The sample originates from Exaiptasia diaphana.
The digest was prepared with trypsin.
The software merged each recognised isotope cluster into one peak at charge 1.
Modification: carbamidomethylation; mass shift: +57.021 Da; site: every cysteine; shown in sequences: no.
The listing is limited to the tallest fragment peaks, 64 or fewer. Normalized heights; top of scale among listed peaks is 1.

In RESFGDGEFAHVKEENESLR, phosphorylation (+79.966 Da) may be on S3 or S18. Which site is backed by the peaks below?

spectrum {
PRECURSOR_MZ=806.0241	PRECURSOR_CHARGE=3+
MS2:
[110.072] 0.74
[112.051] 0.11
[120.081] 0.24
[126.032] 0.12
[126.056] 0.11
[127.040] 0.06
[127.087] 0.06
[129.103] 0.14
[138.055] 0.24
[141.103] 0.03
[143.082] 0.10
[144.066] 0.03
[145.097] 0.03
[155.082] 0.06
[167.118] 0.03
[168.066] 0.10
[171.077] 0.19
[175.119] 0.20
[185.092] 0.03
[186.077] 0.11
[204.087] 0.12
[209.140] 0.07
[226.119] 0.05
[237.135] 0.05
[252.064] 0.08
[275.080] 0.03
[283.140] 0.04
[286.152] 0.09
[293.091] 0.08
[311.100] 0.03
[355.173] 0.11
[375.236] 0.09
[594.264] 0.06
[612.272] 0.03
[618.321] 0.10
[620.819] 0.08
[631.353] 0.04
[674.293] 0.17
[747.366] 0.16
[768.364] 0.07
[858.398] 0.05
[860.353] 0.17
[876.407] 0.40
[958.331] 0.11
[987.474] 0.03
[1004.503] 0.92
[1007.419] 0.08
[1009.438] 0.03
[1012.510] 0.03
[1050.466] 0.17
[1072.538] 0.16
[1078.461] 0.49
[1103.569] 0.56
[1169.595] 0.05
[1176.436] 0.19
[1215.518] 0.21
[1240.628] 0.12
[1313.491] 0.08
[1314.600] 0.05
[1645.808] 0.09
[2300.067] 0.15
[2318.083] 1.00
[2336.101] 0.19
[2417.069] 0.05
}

The evidence from y7 at 876.407, y8 at 1004.503 and y9 at 1103.569 fits S3 and not S18. With the modification at S3, the peptide reads RES(+79.97)FGDGEFAHVKEENESLR.

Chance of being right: 99%
Fragment matches: 110.07 (imm H) | 120.08 (imm F) | 175.12 (y1) | 209.14 (internal-HV-CO) | 237.14 (internal-HV) | 286.15 (b2) | 355.17 (b3-H3PO4) | 375.24 (y3) | 618.32 (y5) | 620.82 (y10++) | 674.29 (b6-H3PO4) | 747.37 (y6) | 858.40 (y7-H2O) | 860.35 (b8-H3PO4) | 876.41 (y7) | 958.33 (b8) | 987.47 (y8-NH3) | 1004.50 (y8) | 1007.42 (b9-H3PO4) | 1078.46 (b10-H3PO4) | 1103.57 (y9) | 1176.44 (b10) | 1215.52 (b11-H3PO4) | 1240.63 (y10) | 1313.49 (b11) | 1314.60 (b12-H3PO4)